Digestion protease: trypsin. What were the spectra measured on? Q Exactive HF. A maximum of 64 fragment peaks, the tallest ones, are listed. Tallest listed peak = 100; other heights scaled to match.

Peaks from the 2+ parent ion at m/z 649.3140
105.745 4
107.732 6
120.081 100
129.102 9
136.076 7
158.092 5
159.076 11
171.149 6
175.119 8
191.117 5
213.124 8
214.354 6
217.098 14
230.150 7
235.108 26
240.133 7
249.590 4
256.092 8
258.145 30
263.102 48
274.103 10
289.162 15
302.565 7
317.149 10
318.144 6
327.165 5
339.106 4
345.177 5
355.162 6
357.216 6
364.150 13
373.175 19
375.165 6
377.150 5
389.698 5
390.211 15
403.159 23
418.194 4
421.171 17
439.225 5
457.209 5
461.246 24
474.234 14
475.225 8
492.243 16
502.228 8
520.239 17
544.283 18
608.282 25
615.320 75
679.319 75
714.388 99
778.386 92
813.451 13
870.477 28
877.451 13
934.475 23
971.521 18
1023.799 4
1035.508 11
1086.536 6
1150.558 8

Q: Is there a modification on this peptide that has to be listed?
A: Yes, it carries oxidation on M8.

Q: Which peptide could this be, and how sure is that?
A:
1. FDTGVVAM(ox)ATGGR - 0.99

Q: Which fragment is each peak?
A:
120.08 immonium F
158.09 y1-17
159.08 internal TG
175.12 y1
235.11 a2
240.13 internal TGV-18
256.09 internal DTG-18
258.15 internal TGV
263.10 b2
274.10 internal DTG
289.16 y3
364.15 b3
373.18 internal DTGV
377.15 internal M(ox)ATG
389.70 y8^2
390.21 y4
403.16 b4-18
421.17 b4
461.25 y5
492.24 a5
502.23 b5-18
520.24 b5
544.28 y6-64
608.28 y6
615.32 y7-64
679.32 y7
714.39 y8-64
778.39 y8
813.45 y9-64
870.48 y10-64
877.45 y9
934.48 y10
971.52 y11-64
1150.56 y12

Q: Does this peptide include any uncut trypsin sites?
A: Missed sites: 0.

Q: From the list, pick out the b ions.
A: b2, b3, b4 and b5.

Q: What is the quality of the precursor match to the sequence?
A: Theory gives m/z 649.3139; the error is then +0.2 ppm.